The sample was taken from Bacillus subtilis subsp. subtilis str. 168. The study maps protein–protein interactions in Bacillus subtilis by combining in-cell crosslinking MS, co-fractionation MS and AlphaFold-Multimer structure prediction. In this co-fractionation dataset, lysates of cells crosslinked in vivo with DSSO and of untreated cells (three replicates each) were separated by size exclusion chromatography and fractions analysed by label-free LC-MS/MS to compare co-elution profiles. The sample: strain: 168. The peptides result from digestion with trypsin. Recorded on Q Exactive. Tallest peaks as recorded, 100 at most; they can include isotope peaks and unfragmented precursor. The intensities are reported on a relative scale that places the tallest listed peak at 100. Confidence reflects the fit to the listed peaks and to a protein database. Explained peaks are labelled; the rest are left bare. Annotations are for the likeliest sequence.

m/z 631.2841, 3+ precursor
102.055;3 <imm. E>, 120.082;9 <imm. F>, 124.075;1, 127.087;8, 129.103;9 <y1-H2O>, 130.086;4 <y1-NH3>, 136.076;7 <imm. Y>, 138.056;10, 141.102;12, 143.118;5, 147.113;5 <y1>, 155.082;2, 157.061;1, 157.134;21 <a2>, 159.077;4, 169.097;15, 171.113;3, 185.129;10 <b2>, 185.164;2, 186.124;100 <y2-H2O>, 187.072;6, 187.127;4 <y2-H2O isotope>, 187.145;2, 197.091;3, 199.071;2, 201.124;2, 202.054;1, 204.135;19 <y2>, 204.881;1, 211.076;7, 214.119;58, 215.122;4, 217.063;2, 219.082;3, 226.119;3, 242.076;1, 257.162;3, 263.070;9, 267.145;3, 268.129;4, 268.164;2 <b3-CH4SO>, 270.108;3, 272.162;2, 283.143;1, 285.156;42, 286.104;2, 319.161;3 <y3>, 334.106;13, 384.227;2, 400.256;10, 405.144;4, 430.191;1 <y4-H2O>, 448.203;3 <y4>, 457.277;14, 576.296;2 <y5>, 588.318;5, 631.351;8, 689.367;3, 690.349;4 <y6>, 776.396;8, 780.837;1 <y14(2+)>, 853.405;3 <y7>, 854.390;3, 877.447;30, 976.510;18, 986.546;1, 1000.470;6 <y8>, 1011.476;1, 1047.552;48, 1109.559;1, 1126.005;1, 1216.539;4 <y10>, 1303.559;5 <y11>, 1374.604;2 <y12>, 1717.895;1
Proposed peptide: LAM[Oxidation]DAASSEFYNKEDGK, high
Mods: oxidation on M3 | Intensity explained: 36% | Backbone bonds with an ion: 13 of 16 | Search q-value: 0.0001 | Protein: Enolase (eno, P37869) | Position in protein: 239-255 | Stretches of unproven order: L1-A2, D4-A5, S8-E9